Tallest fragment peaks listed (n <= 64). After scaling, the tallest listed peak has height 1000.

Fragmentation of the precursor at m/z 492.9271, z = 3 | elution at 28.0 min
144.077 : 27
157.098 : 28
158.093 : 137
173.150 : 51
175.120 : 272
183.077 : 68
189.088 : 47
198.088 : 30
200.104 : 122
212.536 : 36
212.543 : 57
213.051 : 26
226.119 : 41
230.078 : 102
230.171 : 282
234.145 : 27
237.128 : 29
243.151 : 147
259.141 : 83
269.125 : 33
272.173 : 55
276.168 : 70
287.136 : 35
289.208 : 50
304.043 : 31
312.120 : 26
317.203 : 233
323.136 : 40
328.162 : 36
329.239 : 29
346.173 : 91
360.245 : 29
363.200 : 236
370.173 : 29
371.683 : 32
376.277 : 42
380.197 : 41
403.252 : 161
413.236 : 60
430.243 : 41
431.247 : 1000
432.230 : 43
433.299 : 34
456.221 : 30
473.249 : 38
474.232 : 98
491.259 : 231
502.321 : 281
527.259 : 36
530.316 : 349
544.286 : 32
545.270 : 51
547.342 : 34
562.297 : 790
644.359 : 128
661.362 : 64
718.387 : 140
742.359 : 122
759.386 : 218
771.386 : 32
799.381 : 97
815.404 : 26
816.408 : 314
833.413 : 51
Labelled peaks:
ion	m/z
y1+ +R	175.120
y2+ +T	276.168
y3+ +S	363.200
y4+ +Q	491.259
y5+ +A	562.297
y6+ +V	661.362
y7+ +G	718.387
y8+ +D	833.413
y9++ +N	474.232
b1+ +[+229.1629]-S	317.203
b2+ +N	431.247
b3+ +V	530.316
b4+ +N	644.359
b5+ +D	759.386
b6+ +G	816.408
y1-NH3+	158.093
y2-NH3+	259.141
y3-NH3+	346.173
y4-H2O+	473.249
y4-H2O++	237.128
y5-H2O+	544.286
y5-NH3+	545.270
y8-H2O+	815.404
b2-H2O+	413.236
b5-NH3+	742.359
b6-NH3+	799.381
a1+	289.208
a2+	403.252
a3+	502.321
internal GV	157.098
internal ST	189.088
internal AQ	200.104
internal ND	230.078
internal AQS-H2O	269.125
internal AQS	287.136
internal NVN	328.162
cleaved tag	230.171
Peptide: [+229.1629]-SNVNDGVAQSTR
Estimated confidence: 0.99
PTMs: a TMT 6/10/11-plex tag on the N-terminus; Calculated monoisotopic mass: 1475.7531 Da; Backbone bonds with an ion: 11 of 11; Organism: Mus musculus; Residues whose order the peaks leave open: none

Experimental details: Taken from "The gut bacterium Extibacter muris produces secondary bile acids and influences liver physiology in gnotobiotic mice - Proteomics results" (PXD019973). In terms of species, the sample is from Mus musculus. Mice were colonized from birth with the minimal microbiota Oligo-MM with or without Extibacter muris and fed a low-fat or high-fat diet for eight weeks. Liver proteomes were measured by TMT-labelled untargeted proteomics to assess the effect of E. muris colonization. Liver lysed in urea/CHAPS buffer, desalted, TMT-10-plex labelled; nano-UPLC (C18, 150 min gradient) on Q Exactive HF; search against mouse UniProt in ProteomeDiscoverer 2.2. Conditions of this sample: material: liver. Digestion: trypsin. Mass spectrometer used: Q Exactive HF.